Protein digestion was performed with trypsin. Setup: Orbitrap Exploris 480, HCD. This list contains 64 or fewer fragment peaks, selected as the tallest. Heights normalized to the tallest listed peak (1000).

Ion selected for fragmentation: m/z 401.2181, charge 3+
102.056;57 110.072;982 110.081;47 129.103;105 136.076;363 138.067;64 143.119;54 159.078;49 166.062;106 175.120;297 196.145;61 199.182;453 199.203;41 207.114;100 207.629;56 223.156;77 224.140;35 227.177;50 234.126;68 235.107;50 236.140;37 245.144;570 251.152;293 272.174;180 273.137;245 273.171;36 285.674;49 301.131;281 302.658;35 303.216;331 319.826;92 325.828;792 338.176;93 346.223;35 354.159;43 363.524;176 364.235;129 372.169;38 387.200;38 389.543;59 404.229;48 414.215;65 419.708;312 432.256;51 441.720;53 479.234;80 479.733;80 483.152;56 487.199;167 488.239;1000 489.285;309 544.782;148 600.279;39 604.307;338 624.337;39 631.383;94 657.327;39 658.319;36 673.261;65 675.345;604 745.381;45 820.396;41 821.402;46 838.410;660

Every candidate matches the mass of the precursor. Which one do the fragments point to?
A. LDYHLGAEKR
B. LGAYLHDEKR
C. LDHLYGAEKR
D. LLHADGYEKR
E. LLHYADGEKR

Answer: E, LLHYADGEKR. Matched b and y fragment ions: 4 for A, 4 for B, 4 for C, 9 for D and 15 for E.

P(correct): 99%
Ion assignments: 102.056: imm(E), 110.072: imm(H), 136.076: imm(Y), 175.120: y1, 199.182: a2, 207.114: YA-CO internal, 207.629: y3-H2O^2, 223.156: LH-CO internal, 227.177: b2, 235.107: YA internal, 236.140: y4-H2O^2, 245.144: y4^2, 251.152: LH internal, 273.137: HY-CO internal, 301.131: HY internal, 302.658: y5^2, 303.216: y2, 325.828: y8^3, 338.176: y6^2, 346.223: b3-H2O, 363.524: y9^3, 364.235: b3, 372.169: HYA internal, 414.215: LHY internal, 419.708: y7^2, 432.256: y3, 479.234: y8-H2O^2, 479.733: y8-H2O^2 M+1, 487.199: HYAD internal, 488.239: y8^2, 489.285: y4, 544.782: y9^2, 604.307: y5, 657.327: y6-H2O, 658.319: y6-NH3, 675.345: y6, 820.396: y7-H2O, 838.410: y7